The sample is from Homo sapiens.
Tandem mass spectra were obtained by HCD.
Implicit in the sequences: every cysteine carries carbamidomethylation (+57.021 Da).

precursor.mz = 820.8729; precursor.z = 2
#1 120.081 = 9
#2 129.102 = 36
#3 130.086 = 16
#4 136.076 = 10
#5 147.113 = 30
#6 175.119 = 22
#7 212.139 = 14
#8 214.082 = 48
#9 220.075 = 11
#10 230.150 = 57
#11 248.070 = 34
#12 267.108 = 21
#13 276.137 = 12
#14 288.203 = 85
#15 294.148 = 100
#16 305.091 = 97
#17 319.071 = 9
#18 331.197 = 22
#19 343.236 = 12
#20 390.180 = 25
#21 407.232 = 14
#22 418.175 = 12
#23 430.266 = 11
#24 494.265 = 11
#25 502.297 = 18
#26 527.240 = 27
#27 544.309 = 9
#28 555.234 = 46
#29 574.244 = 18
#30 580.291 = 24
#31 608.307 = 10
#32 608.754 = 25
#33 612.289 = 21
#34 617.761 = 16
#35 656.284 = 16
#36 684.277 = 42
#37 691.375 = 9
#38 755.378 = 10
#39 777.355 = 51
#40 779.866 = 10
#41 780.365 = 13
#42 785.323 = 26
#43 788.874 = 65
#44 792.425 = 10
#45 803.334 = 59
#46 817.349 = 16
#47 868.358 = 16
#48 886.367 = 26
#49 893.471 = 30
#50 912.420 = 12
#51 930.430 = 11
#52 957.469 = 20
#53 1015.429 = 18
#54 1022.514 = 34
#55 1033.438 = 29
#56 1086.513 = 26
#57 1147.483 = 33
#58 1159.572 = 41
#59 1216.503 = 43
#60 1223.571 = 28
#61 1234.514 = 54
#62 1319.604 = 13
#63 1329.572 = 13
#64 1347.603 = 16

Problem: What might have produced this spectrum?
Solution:
* SCGIHETTFNSIM[Oxidation]K (high)

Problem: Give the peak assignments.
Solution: immonium F at 120.081 | y_1-18 at 129.102 | y_1-17 at 130.086 | y_1 at 147.113 | a_2 at 220.075 | y_2-64 at 230.150 | b_2 at 248.070 | int(HE) at 267.108 | y_2-18 at 276.137 | y_2 at 294.148 | b_3 at 305.091 | y_3-64 at 343.236 | a_4 at 390.180 | y_3 at 407.232 | b_4 at 418.175 | y_4-64 at 430.266 | y_4 at 494.265 | a_5 at 527.240 | y_5-64 at 544.309 | b_5 at 555.234 | b_10^2 at 574.244 | y_10-64^2 at 580.291 | y_5 at 608.307 | b_11-18^2 at 608.754 | y_10^2 at 612.289 | b_11^2 at 617.761 | a_6 at 656.284 | b_6 at 684.277 | y_6-64 at 691.375 | y_6 at 755.378 | y_13^2 at 777.355 | b_7 at 785.323 | precursor-64^2 at 788.874 | y_7-64 at 792.425 | b_8-18 at 868.358 | b_8 at 886.367 | y_8-64 at 893.471 | y_8 at 957.469 | b_9-18 at 1015.429 | y_9-64 at 1022.514 | b_9 at 1033.438 | y_9 at 1086.513 | b_10 at 1147.483 | y_10-64 at 1159.572 | b_11-18 at 1216.503 | y_10 at 1223.571 | b_11 at 1234.514 | a_12 at 1319.604 | b_12 at 1347.603

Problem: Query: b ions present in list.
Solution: b2, b3, b4, b5, b6, b7, b8, b9, b10, b11 and b12.

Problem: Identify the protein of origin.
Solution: Actin, cytoplasmic 2 (ACTG1, P63261), residues 271 to 284 (other genes whose proteins hold it: 5).

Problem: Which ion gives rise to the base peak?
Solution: At m/z 294.148: y_2, corresponding to the last 2 residues (MK), charge 1+.

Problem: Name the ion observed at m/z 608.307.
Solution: The annotation at m/z 608.307 is y_5, which stands for the last 5 residues (NSIMK), charge 1+.